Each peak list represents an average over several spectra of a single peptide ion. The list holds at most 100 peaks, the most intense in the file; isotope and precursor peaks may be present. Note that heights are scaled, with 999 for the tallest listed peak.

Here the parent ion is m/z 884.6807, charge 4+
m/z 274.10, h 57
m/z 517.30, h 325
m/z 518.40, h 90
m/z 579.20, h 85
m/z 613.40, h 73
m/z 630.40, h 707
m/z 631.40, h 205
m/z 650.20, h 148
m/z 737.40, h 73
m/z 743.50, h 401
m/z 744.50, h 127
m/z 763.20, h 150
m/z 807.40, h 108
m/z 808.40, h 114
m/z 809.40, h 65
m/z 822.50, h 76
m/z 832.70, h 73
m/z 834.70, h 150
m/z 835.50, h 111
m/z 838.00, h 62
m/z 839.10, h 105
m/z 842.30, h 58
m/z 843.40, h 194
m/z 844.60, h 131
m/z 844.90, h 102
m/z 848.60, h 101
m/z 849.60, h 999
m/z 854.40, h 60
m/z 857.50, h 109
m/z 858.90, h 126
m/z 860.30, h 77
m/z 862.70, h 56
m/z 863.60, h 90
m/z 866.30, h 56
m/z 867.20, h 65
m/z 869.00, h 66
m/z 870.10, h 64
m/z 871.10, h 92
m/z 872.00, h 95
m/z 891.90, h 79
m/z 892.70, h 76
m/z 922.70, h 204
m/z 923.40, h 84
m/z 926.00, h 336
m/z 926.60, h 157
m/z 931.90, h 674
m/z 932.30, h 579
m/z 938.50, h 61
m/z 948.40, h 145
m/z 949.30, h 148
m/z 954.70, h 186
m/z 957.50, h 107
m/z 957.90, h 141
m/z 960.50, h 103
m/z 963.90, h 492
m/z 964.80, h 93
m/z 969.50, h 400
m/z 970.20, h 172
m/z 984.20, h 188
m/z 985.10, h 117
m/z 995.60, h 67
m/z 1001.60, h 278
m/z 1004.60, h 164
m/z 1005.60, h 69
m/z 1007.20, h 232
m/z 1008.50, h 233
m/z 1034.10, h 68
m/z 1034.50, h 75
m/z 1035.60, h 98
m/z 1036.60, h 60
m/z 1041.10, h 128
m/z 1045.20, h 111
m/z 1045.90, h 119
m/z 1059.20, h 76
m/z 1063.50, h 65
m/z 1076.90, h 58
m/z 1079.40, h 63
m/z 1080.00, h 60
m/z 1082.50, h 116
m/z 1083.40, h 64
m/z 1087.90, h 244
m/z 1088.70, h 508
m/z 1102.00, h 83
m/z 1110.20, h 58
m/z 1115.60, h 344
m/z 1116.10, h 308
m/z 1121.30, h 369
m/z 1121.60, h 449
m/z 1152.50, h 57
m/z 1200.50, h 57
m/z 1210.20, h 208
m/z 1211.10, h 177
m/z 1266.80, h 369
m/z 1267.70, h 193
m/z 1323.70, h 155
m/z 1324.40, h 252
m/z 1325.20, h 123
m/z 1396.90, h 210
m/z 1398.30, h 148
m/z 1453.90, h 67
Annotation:
y2 274.10
y4 517.30
y5 630.40
y6 743.50
b18²⁺ 938.50
b22²⁺ 1152.50
b23²⁺ 1210.20
b23³⁺ 807.40
b24²⁺ 1266.80
b24³⁺ 844.90
b25²⁺ 1323.70
b26³⁺ 931.90
b27²⁺ 1453.90
b27³⁺ 969.50
b31³⁺ 1121.60
y5-NH3 613.40
y17-H2O²⁺ 995.60
b10-H2O 957.50
y8 or y17²⁺ 1004.60
y4+i 518.40
y5+i 631.40
y6+i 744.50
Peptide call: MTIAGTTDSPTDVTHHPIPSEDDINFILNEVR [high, 90%]
Modifications: none | Molecular formula: C152H239N41O54S | Calculated mass: 3534.6937 Da | Cleavages seen: 10 of 31 | From protein: Glycerol-3-phosphate dehydrogenase, mitochondrial (Gpd2, P35571) | Order taken from the database: M1-I18, P19-D22, N29-E30

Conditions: The sample originates from Rattus norvegicus. Fragmentation = CID. MS2 resolution: low (0.5 m/z tolerance).